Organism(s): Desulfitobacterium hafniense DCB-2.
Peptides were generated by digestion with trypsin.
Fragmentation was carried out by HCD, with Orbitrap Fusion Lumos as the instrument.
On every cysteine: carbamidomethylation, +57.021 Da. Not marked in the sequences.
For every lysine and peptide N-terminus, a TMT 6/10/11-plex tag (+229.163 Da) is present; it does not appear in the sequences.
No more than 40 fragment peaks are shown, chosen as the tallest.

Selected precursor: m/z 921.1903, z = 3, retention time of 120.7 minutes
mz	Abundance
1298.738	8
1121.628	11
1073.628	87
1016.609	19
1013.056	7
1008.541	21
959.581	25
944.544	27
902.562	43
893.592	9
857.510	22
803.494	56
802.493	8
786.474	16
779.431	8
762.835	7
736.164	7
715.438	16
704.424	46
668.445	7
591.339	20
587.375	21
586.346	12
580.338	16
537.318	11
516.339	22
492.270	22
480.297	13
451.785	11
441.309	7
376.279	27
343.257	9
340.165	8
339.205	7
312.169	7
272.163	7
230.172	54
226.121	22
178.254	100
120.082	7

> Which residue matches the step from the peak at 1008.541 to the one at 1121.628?
For a gap of 113.087, the match is leucine or isoleucine (L/I), with residue mass 113.084.

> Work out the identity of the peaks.
y1 +K at 376.279, y3 +GM[Oxidation] at 580.338, y5 +QA at 779.431, y8 +SAA at 1008.541, y9 +I at 1121.628, b2 +FD at 492.270, b3 +V at 591.339, b4 +I at 704.424, b5 +V at 803.494, b6 +V at 902.562, b7 +G at 959.581, b8 +G at 1016.609, b9 +G at 1073.628, b12 +PAG at 1298.738, y3-CH4SO at 516.339, y4-CH4SO at 587.375, y5-CH4SO at 715.438, y6-CH4SO at 786.474, y7-CH4SO at 857.510, y8-CH4SO at 944.544, internal-GPA at 226.121, internal-LSA at 272.163, internal-PAGL at 339.205, imm(F) at 120.082, intact tag at 230.172

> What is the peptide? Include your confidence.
{"FDVIVVGGGPAGLSAAISAAQAGM[Oxidation]K": 0.99}